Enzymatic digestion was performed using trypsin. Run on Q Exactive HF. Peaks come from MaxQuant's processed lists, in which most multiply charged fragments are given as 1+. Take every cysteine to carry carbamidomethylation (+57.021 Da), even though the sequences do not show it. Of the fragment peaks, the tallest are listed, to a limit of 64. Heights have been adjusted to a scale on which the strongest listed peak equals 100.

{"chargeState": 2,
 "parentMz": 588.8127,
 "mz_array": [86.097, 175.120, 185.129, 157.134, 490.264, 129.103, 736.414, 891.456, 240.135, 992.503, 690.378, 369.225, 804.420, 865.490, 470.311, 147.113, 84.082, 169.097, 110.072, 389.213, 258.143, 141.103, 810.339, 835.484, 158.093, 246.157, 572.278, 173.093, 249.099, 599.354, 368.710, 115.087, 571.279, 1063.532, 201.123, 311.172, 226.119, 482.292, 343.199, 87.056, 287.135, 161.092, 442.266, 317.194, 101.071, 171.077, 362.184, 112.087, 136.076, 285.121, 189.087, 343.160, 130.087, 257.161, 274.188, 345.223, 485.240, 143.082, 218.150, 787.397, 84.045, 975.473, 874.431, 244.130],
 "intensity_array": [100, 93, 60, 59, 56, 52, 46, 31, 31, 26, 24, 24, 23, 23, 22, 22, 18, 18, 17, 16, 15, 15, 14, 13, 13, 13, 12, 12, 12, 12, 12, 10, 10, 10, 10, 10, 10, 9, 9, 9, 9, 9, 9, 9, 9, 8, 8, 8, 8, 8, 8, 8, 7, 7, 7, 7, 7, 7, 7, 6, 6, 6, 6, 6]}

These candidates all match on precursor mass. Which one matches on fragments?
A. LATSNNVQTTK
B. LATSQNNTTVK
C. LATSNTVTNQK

C.

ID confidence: confident
What each peak is: 84.045 immonium Q-NH3, 84.082 immonium K-NH3, 86.097 immonium L/I, 87.056 immonium N, 101.071 immonium Q, 129.103 y1-H2O, 130.087 y1-NH3, 147.113 y1, 157.134 a2, 161.092 internal TS-CO, 171.077 internal TS-H2O, 173.093 internal AT, 185.129 b2, 189.087 internal TS, 201.123 internal TV, 257.161 y2-H2O, 258.143 y2-NH3, 389.213 y3, 490.264 y4, 571.279 b6-NH3, 690.378 y6, 787.397 y7-NH3, 804.420 y7, 874.431 y8-NH3, 891.456 y8, 975.473 y9-NH3, 992.503 y9, 1063.532 y10